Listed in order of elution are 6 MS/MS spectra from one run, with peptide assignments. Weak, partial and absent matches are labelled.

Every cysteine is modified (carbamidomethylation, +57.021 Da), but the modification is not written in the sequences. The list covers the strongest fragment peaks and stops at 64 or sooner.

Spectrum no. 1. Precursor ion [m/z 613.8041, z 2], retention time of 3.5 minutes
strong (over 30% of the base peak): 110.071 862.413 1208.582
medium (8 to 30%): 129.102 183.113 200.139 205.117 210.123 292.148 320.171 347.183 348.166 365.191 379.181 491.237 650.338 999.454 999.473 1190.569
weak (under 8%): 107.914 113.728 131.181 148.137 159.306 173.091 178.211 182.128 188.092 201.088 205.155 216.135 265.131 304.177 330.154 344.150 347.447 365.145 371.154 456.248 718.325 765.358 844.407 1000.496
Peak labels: none
Proposed peptide: not identified

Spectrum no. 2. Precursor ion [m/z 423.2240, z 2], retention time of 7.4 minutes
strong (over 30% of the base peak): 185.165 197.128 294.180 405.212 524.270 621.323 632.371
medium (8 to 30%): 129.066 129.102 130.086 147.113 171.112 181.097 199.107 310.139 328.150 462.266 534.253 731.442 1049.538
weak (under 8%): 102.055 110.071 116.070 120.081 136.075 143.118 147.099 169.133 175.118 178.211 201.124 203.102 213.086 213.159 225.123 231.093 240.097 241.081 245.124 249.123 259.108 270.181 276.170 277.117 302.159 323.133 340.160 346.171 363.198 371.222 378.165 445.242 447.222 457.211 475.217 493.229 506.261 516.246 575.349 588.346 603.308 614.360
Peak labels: none
Proposed peptide: no confident match

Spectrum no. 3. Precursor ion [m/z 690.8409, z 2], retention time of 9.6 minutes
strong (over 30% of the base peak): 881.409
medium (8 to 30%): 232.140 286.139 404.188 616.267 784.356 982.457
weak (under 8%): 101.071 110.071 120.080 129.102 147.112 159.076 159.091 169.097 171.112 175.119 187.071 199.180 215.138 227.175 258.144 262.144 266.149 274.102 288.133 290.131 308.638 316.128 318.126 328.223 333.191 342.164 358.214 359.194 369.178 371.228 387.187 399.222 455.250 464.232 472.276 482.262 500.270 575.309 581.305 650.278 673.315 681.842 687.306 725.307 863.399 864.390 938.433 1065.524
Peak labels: 881.409 -> y9+ | 784.356 -> y8+ | 286.139 -> b3+ | 982.457 -> y10+ | 232.140 -> y2+ | 616.267 -> y6+ | 404.188 -> y4+ | 227.175 -> int. LL | 500.270 -> b5+ | 863.399 -> y9-H2O+ | 687.306 -> y7+ | 864.390 -> y9-NH3+ | 215.138 -> int. LT | 199.180 -> int. LL-CO | 399.222 -> b4+ | 482.262 -> b5-H2O+ | 175.119 -> y1+ | 472.276 -> a5+ | 328.223 -> int. LLT | 169.097 -> int. PA | 266.149 -> int. PPA | 371.228 -> a4+ | 258.144 -> a3+
Proposed peptide: GDLLTPPAPDGDGR
Confidence: high, 99%
Competing matches: -
Elemental formula: C58H93N17O22; Calculated monoisotopic mass: 1379.6681 Da; Matched intensity: 71%; Order not shown by the fragments: G1-L3, P9-D10, G11-D12

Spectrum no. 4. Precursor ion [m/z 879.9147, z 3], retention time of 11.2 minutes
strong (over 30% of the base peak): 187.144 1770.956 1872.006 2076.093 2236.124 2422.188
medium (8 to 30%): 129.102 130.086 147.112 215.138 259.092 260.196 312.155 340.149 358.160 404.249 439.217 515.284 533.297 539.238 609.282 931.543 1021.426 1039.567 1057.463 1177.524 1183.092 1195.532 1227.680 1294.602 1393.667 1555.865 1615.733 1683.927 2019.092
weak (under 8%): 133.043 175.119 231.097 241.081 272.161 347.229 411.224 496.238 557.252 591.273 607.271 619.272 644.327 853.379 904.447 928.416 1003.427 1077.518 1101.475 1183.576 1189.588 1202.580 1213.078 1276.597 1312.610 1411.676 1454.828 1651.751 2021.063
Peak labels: none
Proposed peptide: unidentified

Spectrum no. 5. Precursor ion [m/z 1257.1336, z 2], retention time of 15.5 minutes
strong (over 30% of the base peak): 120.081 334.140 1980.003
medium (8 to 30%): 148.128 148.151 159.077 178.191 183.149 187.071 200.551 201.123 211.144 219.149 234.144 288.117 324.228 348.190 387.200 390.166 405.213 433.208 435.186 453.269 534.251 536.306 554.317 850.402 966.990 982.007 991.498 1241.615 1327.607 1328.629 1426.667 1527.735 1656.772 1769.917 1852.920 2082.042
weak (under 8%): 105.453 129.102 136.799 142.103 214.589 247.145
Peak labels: 1980.003 -> y17+ | 334.140 -> b3+ | 120.081 -> Imm-F | 187.071 -> b2+ | 211.144 -> int. PL | 1527.735 -> y13+ | 1327.607 -> y11+ | 234.144 -> y2+ | 405.213 -> a4+ | 534.251 -> b5+ | 201.123 -> int. VT | 1656.772 -> y14+ | 453.269 -> int. PLLE | 324.228 -> int. PLL | 183.149 -> int. PL-CO | 219.149 -> int. FV-CO | 554.317 -> int. PLLET | 850.402 -> y7+ | 348.190 -> int. FVT | 433.208 -> b4+ | 159.077 -> a2+ | 982.007 -> y17-NH3++ | 247.145 -> int. FV | 129.102 -> y1-H2O+
Proposed peptide: GEFVTPLLETVSSFRPNEFESK
Confidence: fairly high, 90%
Competing matches: -
Elemental formula: C114H173N27O37; Calculated monoisotopic mass: 2512.2486 Da; Matched intensity: 69%; Order not shown by the fragments: G1-E2, P6-L8, T10-V11, S12-R15, P16-E20, S21-K22

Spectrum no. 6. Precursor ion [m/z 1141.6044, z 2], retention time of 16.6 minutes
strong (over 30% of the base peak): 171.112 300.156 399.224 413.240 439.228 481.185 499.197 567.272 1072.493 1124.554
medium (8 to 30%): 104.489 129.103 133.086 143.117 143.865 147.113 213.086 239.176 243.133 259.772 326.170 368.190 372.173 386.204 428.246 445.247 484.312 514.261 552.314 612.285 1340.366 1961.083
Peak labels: none
Proposed peptide: no reliable match

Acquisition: Recorded for this sample: material: cells. The sample was digested using trypsin. MS/MS acquired on Orbitrap Fusion Lumos.